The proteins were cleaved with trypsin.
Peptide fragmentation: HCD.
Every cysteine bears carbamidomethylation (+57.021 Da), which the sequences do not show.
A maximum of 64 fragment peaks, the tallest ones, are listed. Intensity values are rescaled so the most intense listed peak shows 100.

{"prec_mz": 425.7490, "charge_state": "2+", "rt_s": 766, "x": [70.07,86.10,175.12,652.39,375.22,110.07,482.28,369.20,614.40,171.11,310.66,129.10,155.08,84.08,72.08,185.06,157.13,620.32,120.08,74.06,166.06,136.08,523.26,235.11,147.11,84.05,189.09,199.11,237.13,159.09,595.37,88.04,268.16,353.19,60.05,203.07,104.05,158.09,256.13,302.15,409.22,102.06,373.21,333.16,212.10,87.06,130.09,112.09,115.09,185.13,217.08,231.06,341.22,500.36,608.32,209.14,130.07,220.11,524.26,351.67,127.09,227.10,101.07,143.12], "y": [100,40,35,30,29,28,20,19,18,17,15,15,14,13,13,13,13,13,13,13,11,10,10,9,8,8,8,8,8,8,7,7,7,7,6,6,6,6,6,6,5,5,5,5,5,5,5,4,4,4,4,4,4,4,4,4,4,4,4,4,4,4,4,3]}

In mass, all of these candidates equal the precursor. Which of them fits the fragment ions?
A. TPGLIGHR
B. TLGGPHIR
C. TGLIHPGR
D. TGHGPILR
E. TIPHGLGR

Choice A (TPGLIGHR). b and y ion matches: 8 for A, 2 for B, 2 for C, 2 for D and 2 for E.

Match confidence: secure
Peak identities: 70.07 -> imm(P) | 74.06 -> a1 | 86.10 -> imm(L/I) | 110.07 -> imm(H) | 112.09 -> imm(R-NH3) | 127.09 -> int PG-CO | 155.08 -> int PG | 158.09 -> y1-NH3 | 171.11 -> a2 | 175.12 -> y1 | 199.11 -> b2 | 256.13 -> b3 | 268.16 -> int PGL | 341.22 -> int GLIG | 369.20 -> y3 | 375.22 -> y7^2 | 482.28 -> y4 | 595.37 -> y5 | 652.39 -> y6